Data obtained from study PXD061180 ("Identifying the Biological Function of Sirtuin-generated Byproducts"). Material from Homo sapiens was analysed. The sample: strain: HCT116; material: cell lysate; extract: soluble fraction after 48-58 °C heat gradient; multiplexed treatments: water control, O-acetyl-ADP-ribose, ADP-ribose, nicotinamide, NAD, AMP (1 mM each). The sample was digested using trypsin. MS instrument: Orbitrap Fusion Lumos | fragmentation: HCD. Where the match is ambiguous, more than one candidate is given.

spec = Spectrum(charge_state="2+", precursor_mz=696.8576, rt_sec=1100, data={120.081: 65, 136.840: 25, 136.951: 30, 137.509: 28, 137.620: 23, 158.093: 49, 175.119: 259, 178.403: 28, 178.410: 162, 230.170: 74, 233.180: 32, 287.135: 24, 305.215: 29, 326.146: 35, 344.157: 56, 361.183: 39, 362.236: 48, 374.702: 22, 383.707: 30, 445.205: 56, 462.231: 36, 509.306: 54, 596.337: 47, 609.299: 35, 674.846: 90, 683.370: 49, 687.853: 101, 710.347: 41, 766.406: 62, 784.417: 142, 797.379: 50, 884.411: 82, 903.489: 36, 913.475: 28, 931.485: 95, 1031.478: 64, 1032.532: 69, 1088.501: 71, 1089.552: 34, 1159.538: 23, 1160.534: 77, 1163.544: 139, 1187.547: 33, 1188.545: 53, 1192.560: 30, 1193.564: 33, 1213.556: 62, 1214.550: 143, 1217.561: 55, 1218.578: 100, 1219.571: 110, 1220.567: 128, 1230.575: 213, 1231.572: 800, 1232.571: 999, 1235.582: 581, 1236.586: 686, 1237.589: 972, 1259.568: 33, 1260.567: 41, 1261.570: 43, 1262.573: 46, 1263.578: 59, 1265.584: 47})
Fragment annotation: 120.081 (imm F), 158.093 (y1-17), 175.119 (y1), 287.135 (y2-17), 305.215 (intact tag), 344.157 (y3-17), 361.183 (y3), 362.236 (b1), 445.205 (y4-17), 462.231 (y4), 509.306 (b2), 596.337 (b3), 609.299 (y5), 683.370 (b4), 687.853 (parent-18(2+)), 710.347 (y6), 766.406 (b5-18), 784.417 (b5), 797.379 (y7), 884.411 (y8), 903.489 (a6), 913.475 (b6-18), 931.485 (b6), 1031.478 (y9), 1032.532 (b7), 1089.552 (b8)
Interpretation: [+304.2071]-GFSSTFTGER
Reliability: 99%
Mods: a TMTpro tag on the N-terminus; Molecular formula: C55[13C]7H94N14[15N]2O20; Mass error: +0.0 ppm; Explained intensity: 21%; Bond coverage: 9 of 9; Source protein: Corrinoid adenosyltransferase MMAB (MMAB, Q96EY8); Location: 66-75; Precursor neutral mass: 1391.701 Da